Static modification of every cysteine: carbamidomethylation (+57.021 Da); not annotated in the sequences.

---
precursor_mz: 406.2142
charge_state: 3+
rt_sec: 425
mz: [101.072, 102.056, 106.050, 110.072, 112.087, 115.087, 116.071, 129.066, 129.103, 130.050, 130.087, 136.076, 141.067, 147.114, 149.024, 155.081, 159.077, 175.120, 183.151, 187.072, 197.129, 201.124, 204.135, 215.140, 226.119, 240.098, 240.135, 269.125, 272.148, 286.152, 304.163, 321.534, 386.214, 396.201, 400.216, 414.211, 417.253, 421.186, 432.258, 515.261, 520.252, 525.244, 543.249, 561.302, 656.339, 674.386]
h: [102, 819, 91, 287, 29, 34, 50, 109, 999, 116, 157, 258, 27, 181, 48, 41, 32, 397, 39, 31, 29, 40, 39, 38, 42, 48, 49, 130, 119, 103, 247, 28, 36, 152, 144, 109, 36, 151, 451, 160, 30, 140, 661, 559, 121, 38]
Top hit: ERQEIEKER
Certainty: 99%
Competing matches: n/a
Modifications: none; Theoretical neutral mass: 1215.6208 Da; Backbone bonds with an ion: 7 of 8; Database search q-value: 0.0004; From protein: RNA-binding protein 25 (RBM25, P49756); Protein's organism: Homo sapiens; Residues whose order the peaks leave open: E1-R2
Identified fragments: imm. Q at 101.072; a1 at 102.056; imm. R-17 at 112.087; y1 at 175.120; b2-17 at 269.125; y4-18^2 at 272.148; b2 at 286.152; y2 at 304.163; a3 at 386.214; b3-18 at 396.201; p-18^3 at 400.216; b3 at 414.211; y3 at 432.258; a4 at 515.261; b4-18 at 525.244; b4 at 543.249; y4 at 561.302; b5 at 656.339; y5 at 674.386

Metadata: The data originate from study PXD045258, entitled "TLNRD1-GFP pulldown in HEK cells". This sample is of Homo sapiens origin. Conditions of this sample: strain: HEK293T; material: cell lysate; genotype: transient expression of GFP-TLNRD1; treatment: GFP-TLNRD1 bait; medium: DMEM with 10% fetal bovine serum; extract: GFP-Trap pulldown. Enzymatic digestion was performed using trypsin. Tandem mass spectra were obtained on Orbitrap Fusion Lumos by means of HCD fragmentation.